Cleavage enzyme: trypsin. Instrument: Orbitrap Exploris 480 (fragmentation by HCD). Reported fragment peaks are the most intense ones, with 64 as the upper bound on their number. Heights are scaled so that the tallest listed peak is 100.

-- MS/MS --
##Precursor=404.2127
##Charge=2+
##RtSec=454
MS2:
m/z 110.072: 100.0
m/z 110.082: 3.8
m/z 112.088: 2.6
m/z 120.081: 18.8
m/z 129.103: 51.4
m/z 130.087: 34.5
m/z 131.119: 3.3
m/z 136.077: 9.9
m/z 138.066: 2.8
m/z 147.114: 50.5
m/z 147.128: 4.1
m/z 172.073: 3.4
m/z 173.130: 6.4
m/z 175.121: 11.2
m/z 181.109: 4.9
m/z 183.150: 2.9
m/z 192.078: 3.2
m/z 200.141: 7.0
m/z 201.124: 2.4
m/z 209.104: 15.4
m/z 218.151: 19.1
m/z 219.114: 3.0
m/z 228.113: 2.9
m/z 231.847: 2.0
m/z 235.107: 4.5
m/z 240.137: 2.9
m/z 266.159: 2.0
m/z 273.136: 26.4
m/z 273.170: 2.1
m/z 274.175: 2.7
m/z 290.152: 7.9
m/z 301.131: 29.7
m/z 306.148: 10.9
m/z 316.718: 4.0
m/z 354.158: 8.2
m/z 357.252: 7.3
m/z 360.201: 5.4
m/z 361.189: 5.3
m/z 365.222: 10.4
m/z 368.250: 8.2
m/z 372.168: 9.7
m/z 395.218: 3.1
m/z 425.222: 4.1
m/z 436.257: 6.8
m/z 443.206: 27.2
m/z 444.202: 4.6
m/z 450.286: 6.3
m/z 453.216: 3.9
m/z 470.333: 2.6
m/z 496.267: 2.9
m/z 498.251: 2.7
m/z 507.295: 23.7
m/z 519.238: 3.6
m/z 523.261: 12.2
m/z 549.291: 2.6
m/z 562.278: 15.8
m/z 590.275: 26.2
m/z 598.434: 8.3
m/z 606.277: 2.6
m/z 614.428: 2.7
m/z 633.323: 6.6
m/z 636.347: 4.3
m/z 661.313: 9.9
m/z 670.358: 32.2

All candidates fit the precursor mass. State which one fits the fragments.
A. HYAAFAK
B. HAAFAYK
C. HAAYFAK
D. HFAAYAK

HYAAFAK (A).

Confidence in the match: high
Interpreted peaks:
110.072  imm. H
120.081  imm. F
129.103  y1-H2O
130.087  y1-NH3
136.077  imm. Y
147.114  y1
200.141  y2-H2O
201.124  y2-NH3
218.151  y2
219.114  int(AF)
235.107  int(YA)
273.136  a2
290.152  int(AAF)
301.131  b2
306.148  int(YAA)
354.158  b3-H2O
361.189  int(AAFA)
365.222  y3
372.168  b3
436.257  y4
443.206  b4
453.216  int(YAAF)
507.295  y5
562.278  a5
590.275  b5
661.313  b6
670.358  y6